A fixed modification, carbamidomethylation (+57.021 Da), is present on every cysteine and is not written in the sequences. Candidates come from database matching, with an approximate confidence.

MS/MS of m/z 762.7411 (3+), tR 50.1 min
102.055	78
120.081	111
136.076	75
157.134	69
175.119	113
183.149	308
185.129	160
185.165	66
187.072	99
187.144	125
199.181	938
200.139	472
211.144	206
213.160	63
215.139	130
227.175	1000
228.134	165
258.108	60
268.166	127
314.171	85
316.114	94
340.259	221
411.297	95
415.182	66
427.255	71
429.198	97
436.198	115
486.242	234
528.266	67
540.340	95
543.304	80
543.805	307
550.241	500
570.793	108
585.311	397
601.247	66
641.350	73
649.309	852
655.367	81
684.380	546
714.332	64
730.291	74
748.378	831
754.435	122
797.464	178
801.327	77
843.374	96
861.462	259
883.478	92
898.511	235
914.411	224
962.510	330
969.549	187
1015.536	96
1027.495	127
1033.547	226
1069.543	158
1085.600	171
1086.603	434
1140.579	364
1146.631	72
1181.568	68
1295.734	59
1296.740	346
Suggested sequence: LIIAEDVEGEALATLVVNNM[Oxidation]R
Reliability: secure, 99%
PTMs: oxidation on M20; Formula: C98H168N26O34S; Precursor error: +3.4 ppm; Bonds covered: 17 of 20; Peptide ends: one end was not made by the enzyme; Order not fixed by the main ion series: G9-E10, N19-M20
Peak labels:
y1	175.119
y3	436.198
y4	550.241
y5	649.309
y6	748.378
y7	861.462
y8	962.510
y9	1033.547
y10	1146.631
b2	227.175
b3	340.259
b4	411.297
b5	540.340
b6	655.367
b7	754.435
b8	883.478
b10	1069.543
b11	1140.579
y4-CH4SO	486.242
y5-CH4SO	585.311
y6-CH4SO	684.380
y7-CH4SO	797.464
y8-CH4SO	898.511
y9-CH4SO	969.549
y9-H2O	1015.536
a2	199.181
int(IA-CO)	157.134
int(IA)	185.129
int(LV-CO)	185.165
int(EG)	187.072
int(TL-CO)	187.144
int(LV)	213.160
int(TL)	215.139
int(GEA)	258.108
int(IAE)	314.171
int(AED)	316.114
int(AEDV)	415.182
int(IIAE)	427.255
int(IAED)	429.198
E immonium	102.055

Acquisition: Taxonomy: Legionella pneumophila. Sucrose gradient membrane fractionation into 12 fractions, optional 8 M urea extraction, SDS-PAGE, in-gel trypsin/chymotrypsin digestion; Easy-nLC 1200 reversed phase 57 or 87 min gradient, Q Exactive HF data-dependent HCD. Protein cleavage by trypsin. Peptides were fragmented with HCD.